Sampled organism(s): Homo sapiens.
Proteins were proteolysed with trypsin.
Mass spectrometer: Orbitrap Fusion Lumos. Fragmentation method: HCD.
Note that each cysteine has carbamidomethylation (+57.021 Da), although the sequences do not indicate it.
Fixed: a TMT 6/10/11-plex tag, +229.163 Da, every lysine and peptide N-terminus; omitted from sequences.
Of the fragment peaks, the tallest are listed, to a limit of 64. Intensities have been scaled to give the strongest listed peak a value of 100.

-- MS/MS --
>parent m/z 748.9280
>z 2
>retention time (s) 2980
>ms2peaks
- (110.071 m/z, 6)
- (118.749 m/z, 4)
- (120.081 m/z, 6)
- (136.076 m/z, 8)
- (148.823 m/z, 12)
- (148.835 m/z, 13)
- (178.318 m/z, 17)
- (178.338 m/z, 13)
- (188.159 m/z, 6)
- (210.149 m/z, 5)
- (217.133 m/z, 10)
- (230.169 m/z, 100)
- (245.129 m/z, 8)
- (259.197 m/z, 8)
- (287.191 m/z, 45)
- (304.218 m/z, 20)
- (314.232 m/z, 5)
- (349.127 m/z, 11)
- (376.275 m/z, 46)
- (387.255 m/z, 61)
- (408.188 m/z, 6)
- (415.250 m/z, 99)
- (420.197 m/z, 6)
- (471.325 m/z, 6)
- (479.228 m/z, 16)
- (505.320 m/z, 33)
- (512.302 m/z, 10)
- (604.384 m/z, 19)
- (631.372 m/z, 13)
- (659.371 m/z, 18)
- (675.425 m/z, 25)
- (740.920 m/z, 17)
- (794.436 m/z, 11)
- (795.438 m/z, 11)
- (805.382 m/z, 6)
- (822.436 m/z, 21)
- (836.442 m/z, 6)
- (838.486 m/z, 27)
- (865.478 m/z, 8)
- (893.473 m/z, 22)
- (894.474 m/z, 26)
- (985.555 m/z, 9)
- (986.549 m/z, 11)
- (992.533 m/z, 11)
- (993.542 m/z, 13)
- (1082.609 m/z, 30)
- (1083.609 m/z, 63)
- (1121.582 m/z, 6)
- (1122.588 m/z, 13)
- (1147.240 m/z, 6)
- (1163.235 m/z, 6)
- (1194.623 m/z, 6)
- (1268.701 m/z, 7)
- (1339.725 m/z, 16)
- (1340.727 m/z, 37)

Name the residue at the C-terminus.
K, that is, lysine.

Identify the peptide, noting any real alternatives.
GQPFYAVEK, 99%

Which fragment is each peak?
immonium F	120.081
immonium Y	136.076
int PF-CO	217.133
tag ion	230.169
int PF	245.129
a1	259.197
b1	287.191
y1	376.275
a2	387.255
int PFY	408.188
b2	415.250
int PFYA	479.228
y2	505.320
b3	512.302
y3	604.384
a4	631.372
b4	659.371
y4	675.425
a5	794.436
b5	822.436
y5	838.486
a6	865.478
b6	893.473
y6	985.555
b7	992.533
b7 isotope	993.542
y7	1082.609
b8	1121.582

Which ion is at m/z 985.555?
m/z 985.555 is identified as y6, representing the last 6 residues (FYAVEK), charge 1+.

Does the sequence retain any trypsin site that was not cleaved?
None.

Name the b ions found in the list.
b1, b2, b3, b4, b5, b6, b7 and b8.